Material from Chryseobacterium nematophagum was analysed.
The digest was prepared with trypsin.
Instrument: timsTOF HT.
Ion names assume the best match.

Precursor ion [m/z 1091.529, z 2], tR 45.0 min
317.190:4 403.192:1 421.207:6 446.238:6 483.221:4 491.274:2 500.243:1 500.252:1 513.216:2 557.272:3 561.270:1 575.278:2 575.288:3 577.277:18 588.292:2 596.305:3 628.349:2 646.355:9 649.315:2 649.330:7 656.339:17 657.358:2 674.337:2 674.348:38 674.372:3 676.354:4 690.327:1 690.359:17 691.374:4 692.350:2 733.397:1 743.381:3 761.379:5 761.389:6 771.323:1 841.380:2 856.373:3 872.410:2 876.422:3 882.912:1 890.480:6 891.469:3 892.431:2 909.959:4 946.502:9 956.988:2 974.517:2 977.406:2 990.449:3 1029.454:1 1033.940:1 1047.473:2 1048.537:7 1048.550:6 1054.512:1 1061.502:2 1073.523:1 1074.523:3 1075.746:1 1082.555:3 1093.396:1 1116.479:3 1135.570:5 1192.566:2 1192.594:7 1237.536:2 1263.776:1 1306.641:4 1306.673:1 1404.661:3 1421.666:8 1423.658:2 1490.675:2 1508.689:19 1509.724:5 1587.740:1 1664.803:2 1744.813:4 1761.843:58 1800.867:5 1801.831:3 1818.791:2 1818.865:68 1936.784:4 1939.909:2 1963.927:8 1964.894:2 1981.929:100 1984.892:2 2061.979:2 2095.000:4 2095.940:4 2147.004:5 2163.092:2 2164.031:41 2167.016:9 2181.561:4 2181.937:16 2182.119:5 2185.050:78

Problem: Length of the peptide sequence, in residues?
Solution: Number of residues: 22.

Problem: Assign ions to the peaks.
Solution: 317.190 [y3+], 446.238 [y4+], 577.277 [y5+], 690.359 [y6+], 890.480 [y8+], 1048.550 [y10+], 1135.570 [y11+], 1192.594 [y12+], 1306.641 [y13+], 1421.666 [y14+], 1508.689 [y15+], 1664.803 [y17+], 1761.843 [y18+], 1818.865 [y19+], 1981.929 [y20+], 2095.000 [y21+], 421.207 [b4+], 575.278 [b6+], 674.348 [b7+], 761.379 [b8+], 876.422 [b9+], 990.449 [b10+], 1047.473 [b11+], 588.292 [y12-NH3++], 1404.661 [y14-NH3+], 1490.675 [y15-H2O+], 1744.813 [y18-NH3+], 872.410 [y18-H2O++], 1800.867 [y19-H2O+], 1801.831 [y19-NH3+], 1963.927 [y20-H2O+], 1964.894 [y20-NH3+], 403.192 [b4-H2O+], 500.252 [b5-H2O+], 557.272 [b6-H2O+], 656.339 [b7-H2O+], 743.381 [b8-H2O+], 1029.454 [b11-H2O+], 1116.479 [b12-H2O+], 1587.740 [b17-H2O+], 646.355 [a7+]

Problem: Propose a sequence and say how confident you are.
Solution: SIYGPGVSDNGSGTSIIMEAAR
Reliability: 99%

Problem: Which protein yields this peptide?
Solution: T9SS C-terminal target domain-containing protein (D1632_10965, A0A3M7LF37), residues 117 to 138; it is shared, with other genes numbering 1.

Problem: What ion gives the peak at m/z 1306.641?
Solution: m/z 1306.641: y13+, the last 13 residues (NGSGTSIIMEAAR), charge 1+.